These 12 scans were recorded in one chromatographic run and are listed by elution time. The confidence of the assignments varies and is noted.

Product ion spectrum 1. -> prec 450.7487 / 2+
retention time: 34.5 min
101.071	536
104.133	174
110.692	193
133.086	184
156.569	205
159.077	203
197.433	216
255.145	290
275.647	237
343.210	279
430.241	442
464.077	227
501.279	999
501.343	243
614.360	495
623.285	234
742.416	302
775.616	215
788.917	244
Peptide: ASQIASAPR [99%]
Elemental formula: C37H65N13O13
Explained intensity: 60%
Precursor neutral mass: 899.483 Da
Residues the ladder does not order: A1-S2, A7-R9
Fragment annotation: 101.071 -> imm Q | 159.077 -> b2 | 255.145 -> y2-NH3 | 343.210 -> y3 | 430.241 -> y4 | 501.279 -> y5 | 614.360 -> y6 | 742.416 -> y7

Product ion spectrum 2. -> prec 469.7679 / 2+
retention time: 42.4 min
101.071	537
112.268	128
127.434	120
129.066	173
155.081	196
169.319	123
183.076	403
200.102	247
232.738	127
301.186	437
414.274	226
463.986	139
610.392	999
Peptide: EAQPVIGPK [90%]
Elemental formula: C42H71N11O13
Explained intensity: 79%
Precursor neutral mass: 937.521 Da
Residues the ladder does not order: E1-Q3, P4-V5, G7-K9
Fragment annotation: 101.071 -> imm Q | 155.081 -> int GP | 183.076 -> b2-H2O | 200.102 -> int AQ | 301.186 -> y3 | 414.274 -> y4 | 610.392 -> y6

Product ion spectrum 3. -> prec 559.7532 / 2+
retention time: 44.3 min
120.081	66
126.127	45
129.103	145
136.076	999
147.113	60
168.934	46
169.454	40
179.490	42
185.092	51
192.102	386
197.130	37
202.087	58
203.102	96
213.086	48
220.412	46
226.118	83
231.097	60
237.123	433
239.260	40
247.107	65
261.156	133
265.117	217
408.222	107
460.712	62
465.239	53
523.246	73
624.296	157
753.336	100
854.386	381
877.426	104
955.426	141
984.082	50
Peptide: YTTETDFNK [99%]
Elemental formula: C49H71N11O19
Explained intensity: 75%
Precursor neutral mass: 1117.492 Da
Residues the ladder does not order: none
Fragment annotation: 120.081 -> imm F | 129.103 -> y1-H2O | 136.076 -> imm Y | 147.113 -> y1 | 185.092 -> int TT-H2O | 203.102 -> int TT | 213.086 -> int TE-H2O | 231.097 -> int TE | 237.123 -> a2 | 247.107 -> b2-H2O | 261.156 -> y2 | 265.117 -> b2 | 408.222 -> y3 | 523.246 -> y4 | 624.296 -> y5 | 753.336 -> y6 | 854.386 -> y7 | 955.426 -> y8

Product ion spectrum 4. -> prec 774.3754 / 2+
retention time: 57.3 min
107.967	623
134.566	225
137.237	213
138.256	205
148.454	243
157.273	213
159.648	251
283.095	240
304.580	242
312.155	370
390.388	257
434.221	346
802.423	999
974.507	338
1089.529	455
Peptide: ESIEDTAGPTIESAK [90%]
Elemental formula: C64H106N16O28
Explained intensity: 48%
Precursor neutral mass: 1546.736 Da
Residues the ladder does not order: E1-E4, T6-A7, G8-I11, E12-K15
Fragment annotation: 312.155 -> b3-H2O | 434.221 -> y4 | 802.423 -> y8 | 974.507 -> y10 | 1089.529 -> y11

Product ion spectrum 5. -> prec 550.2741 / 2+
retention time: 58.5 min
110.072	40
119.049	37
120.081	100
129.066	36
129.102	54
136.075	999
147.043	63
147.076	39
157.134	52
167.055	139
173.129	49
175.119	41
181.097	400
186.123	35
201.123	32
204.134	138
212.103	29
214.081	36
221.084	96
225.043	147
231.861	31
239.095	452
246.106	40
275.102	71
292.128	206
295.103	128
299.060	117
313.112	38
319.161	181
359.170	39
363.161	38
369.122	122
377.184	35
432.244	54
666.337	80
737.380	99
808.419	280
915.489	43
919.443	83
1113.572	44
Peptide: YQAASFIDGK [95%]
Elemental formula: C50H74N12O16
Explained intensity: 50%
Precursor neutral mass: 1098.534 Da
Residues the ladder does not order: Y1-Q2, S5-F6, G9-K10
Fragment annotation: 120.081 -> imm F | 129.102 -> y1-H2O | 136.075 -> imm Y | 186.123 -> y2-H2O | 204.134 -> y2 | 275.102 -> b2-NH3 | 292.128 -> b2 | 319.161 -> y3 | 432.244 -> y4 | 666.337 -> y6 | 737.380 -> y7 | 808.419 -> y8 | 919.443 -> y9-NH3

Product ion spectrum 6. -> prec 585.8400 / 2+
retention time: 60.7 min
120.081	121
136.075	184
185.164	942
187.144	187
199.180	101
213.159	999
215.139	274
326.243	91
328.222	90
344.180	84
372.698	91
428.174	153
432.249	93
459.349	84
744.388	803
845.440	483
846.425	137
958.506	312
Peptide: VLITPTNDLGK [90%]
Elemental formula: C52H91N13O17
Explained intensity: 86%
Precursor neutral mass: 1169.665 Da
Residues the ladder does not order: V1-L2, P5-N7, D8-K11
Fragment annotation: 185.164 -> a2 | 187.144 -> int IT-CO | 213.159 -> b2 | 215.139 -> int IT | 326.243 -> b3 | 328.222 -> int LIT | 372.698 -> y7^2 | 428.174 -> int PTND | 432.249 -> y4 | 744.388 -> y7 | 845.440 -> y8 | 958.506 -> y9

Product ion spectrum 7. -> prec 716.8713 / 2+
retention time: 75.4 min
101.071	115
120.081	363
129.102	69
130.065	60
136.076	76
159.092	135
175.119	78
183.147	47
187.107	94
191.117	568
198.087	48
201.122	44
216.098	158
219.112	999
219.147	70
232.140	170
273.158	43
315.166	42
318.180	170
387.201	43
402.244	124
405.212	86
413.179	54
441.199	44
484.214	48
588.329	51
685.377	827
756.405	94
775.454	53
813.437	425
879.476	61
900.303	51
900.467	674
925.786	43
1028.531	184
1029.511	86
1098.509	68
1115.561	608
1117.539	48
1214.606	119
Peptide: unidentified
Precursor neutral mass: 1431.728 Da

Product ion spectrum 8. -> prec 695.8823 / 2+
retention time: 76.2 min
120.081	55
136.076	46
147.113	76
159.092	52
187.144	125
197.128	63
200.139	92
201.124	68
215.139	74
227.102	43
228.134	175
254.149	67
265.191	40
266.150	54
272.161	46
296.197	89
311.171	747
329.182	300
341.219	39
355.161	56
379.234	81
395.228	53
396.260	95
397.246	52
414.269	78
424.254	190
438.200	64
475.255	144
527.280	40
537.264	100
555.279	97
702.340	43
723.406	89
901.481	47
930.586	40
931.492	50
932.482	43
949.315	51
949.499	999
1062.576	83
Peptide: GGITIPEGATVFTK [90%]
Elemental formula: C63H103N15O20
Explained intensity: 78%
Precursor neutral mass: 1389.750 Da
Residues the ladder does not order: G1-I3, P6-E7, G8-V11, F12-T13
Fragment annotation: 120.081 -> imm F | 147.113 -> y1 | 187.144 -> int IT-CO | 197.128 -> int IT-H2O | 200.139 -> a3 | 201.124 -> int TV | 215.139 -> int IT | 227.102 -> int PE | 228.134 -> b3 | 254.149 -> int GIT-H2O | 272.161 -> int GIT | 311.171 -> b4-H2O | 329.182 -> b4 | 355.161 -> int PEGA | 395.228 -> y3 | 424.254 -> b5-H2O | 475.255 -> y9^2 | 555.279 -> int PEGATV | 723.406 -> y7 | 931.492 -> y9-H2O | 949.499 -> y9 | 1062.576 -> y10

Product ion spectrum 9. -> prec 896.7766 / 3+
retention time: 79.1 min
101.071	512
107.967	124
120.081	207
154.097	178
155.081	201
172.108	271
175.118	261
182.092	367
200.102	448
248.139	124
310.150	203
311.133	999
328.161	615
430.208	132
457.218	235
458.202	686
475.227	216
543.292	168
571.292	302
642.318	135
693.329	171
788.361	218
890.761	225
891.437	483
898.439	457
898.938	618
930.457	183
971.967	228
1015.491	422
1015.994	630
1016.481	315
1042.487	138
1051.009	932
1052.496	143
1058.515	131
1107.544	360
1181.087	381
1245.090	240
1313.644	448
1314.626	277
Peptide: QAQFIASFPNRDPGTQTTASTFFR [99%]
Elemental formula: C120H178N34O37
Explained intensity: 85%
Precursor neutral mass: 2687.308 Da
Residues the ladder does not order: Q1-A2, P9-D12, P13-T15, T17-A19, S20-F23
Fragment annotation: 101.071 -> a1 | 120.081 -> imm F | 155.081 -> int PG | 172.108 -> a2 | 175.118 -> y1 | 182.092 -> b2-H2O | 200.102 -> b2 | 310.150 -> b3-H2O | 311.133 -> b3-NH3 | 328.161 -> b3 | 457.218 -> b4-H2O | 458.202 -> b4-NH3 | 475.227 -> b4 | 571.292 -> b5-NH3 | 642.318 -> b6-NH3 | 890.761 -> precursor-H2O^3 | 898.439 -> y16^2 | 898.938 -> y16^2 13C | 930.457 -> y8 | 971.967 -> y17^2 | 1015.491 -> y18^2 | 1015.994 -> y18^2 13C | 1016.481 -> b19^2 | 1042.487 -> y19-NH3^2 | 1051.009 -> y19^2 | 1058.515 -> y9 | 1107.544 -> y20^2 | 1181.087 -> y21^2 | 1245.090 -> y22^2 | 1313.644 -> y12

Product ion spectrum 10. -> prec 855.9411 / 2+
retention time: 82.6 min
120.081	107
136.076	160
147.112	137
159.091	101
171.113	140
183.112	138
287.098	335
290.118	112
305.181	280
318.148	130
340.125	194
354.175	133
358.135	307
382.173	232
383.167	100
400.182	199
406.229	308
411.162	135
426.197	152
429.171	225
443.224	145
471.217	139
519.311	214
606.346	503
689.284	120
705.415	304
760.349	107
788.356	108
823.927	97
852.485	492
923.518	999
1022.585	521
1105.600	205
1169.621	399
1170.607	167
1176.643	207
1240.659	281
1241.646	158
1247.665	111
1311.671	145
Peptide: IGGGDAAM[+15.9949]VAFVSLTGTK [99%]
Elemental formula: C74H123N19O25S
Explained intensity: 70%
Precursor neutral mass: 1709.868 Da
Residues the ladder does not order: I1-G2, G3-D5, G16-T17
Fragment annotation: 120.081 -> imm F | 147.112 -> y1 | 171.113 -> b2 | 287.098 -> int GGGD | 290.118 -> int AAM[+15.9949] | 305.181 -> y3 | 318.148 -> int AM[+15.9949]V | 382.173 -> b5-H2O | 400.182 -> b5 | 406.229 -> y4 | 443.224 -> a6 | 471.217 -> b6 | 519.311 -> y5 | 606.346 -> y6 | 689.284 -> b8 | 705.415 -> y7 | 788.356 -> b9 | 852.485 -> y8 | 923.518 -> y9 | 1022.585 -> y10 | 1169.621 -> y11 | 1240.659 -> y12 | 1241.646 -> b14-CH4SO

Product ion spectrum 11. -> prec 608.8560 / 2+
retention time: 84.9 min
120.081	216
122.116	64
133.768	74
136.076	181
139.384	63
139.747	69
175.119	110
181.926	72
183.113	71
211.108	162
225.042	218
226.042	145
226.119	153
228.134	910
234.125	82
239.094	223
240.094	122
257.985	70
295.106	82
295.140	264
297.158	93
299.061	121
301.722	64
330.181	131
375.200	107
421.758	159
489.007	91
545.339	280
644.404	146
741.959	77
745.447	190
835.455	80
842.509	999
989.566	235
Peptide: INFPTVGLSLR [99%]
Elemental formula: C56H93N15O15
Explained intensity: 57%
Precursor neutral mass: 1215.697 Da
Residues the ladder does not order: I1-N2, G7-L10
Fragment annotation: 120.081 -> imm F | 175.119 -> y1 | 211.108 -> b2-NH3 | 228.134 -> b2 | 375.200 -> b3 | 421.758 -> y8^2 | 545.339 -> y5 | 644.404 -> y6 | 745.447 -> y7 | 842.509 -> y8 | 989.566 -> y9

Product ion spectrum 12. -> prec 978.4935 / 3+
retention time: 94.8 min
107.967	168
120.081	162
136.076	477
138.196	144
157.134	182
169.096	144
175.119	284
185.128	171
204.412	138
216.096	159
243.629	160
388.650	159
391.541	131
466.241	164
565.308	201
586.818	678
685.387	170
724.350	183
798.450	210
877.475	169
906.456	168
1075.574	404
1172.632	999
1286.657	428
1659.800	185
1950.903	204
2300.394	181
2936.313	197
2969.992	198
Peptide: ALVSQWLEVESQNYNPPTAQIVYQR [90%]
Elemental formula: C132H201N35O41
Explained intensity: 57%
Precursor neutral mass: 2932.459 Da
Residues the ladder does not order: A1-L2, V3-L7, E8-N15, P17-T18, A19-I21, Y23-Q24
Fragment annotation: 136.076 -> imm Y | 157.134 -> a2 | 175.119 -> y1 | 185.128 -> b2 | 216.096 -> int SQ | 466.241 -> y3 | 565.308 -> y4 | 586.818 -> y10^2 | 798.450 -> b7 | 877.475 -> y7 | 1075.574 -> y9 | 1172.632 -> y10

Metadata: The study's record names Physcomitrium patens and Arabidopsis thaliana. The digest was prepared with trypsin. Acquisition was done on Q Exactive.